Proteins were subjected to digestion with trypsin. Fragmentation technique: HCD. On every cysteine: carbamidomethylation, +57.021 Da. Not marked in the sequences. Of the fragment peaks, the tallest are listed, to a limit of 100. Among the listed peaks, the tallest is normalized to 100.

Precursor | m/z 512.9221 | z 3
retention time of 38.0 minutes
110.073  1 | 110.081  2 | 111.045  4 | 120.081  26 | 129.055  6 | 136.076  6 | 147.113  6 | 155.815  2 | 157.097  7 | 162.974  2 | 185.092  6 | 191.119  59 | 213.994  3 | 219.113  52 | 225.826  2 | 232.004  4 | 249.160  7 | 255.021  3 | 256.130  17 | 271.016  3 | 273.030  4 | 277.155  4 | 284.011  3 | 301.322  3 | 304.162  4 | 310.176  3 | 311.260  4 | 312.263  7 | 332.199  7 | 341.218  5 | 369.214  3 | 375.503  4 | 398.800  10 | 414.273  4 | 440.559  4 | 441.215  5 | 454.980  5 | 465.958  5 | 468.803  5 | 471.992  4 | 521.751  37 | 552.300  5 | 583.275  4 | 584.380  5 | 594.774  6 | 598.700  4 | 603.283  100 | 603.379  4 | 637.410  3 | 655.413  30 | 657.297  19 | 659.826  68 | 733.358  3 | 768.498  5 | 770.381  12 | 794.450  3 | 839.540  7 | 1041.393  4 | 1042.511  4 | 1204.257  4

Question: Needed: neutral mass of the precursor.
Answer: Result 1535.744 Da; calc: (m/z − 1.00728) × 3.

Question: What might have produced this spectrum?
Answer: AFIYGSQLSEHQ[Deamidated]R (0.99)

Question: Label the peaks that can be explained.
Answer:
m/z 603.283: y10²⁺
m/z 659.826: y11²⁺
m/z 191.119: a2
m/z 219.113: b2
m/z 521.751: y9²⁺
m/z 120.081: imm. F
m/z 657.297: y5
m/z 770.381: y6
m/z 332.199: b3
m/z 249.160: internal IY-CO
m/z 136.076: imm. Y
m/z 594.774: y10-NH3²⁺
m/z 277.155: internal IY
m/z 304.162: y2
m/z 733.358: y12²⁺
m/z 110.073: imm. H